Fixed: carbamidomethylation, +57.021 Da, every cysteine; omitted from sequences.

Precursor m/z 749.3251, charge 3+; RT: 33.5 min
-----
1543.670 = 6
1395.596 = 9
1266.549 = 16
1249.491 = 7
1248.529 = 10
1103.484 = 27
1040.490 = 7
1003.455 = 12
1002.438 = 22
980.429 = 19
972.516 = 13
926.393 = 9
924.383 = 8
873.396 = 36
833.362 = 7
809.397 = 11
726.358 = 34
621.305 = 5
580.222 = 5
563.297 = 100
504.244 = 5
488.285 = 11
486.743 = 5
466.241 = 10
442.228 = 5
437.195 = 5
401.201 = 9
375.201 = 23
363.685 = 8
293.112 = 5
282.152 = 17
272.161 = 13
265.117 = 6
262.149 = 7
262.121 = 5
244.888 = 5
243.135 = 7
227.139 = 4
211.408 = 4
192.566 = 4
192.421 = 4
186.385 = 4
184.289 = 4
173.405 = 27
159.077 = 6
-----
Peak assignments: 262.149 y2 +SR | 466.241 y4 +GF | 563.297 y5 +P | 282.152 y5++ | 726.358 y6 +Y | 363.685 y6++ | 873.396 y7 +M[+15.9949] | 437.195 y7++ | 1002.438 y8 +E | 1103.484 y9 +T | 1266.549 y10 +Y | 1395.596 y11 +E | 159.077 b2 +SA | 272.161 b3 +I | 401.201 b4 +E | 980.429 b9 | 809.397 y7-CH4SO | 1248.529 y10-H2O | 833.362 b8-H2O | 243.135 internal IE | 265.117 internal TY | 293.112 internal YE
Proposed peptide: SAIEGETYEYTEM[+15.9949]YPGFSR (99%)
Mods: oxidation on M13
Formula: C99H140N22O36S
Monoisotopic mass: 2244.9521 Da
Mass error: +0.6 ppm
Explained intensity: 68%
Cleavages seen: 12 of 18
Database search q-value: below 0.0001
Source protein: Rubrerythrin-1 (rbr1, A0A0D8FWX3)
Protein positions: 85-103
Precursor neutral mass: 2244.953 Da

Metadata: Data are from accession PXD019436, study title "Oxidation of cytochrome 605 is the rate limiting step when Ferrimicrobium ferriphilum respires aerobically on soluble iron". The sample analysed here came from Ferrimicrobium acidiphilum DSM 19497. Experimental condition: strain: DSM 19497; material: cells. Digestion protease: trypsin. Fragmentation: HCD; instrument: Orbitrap Fusion.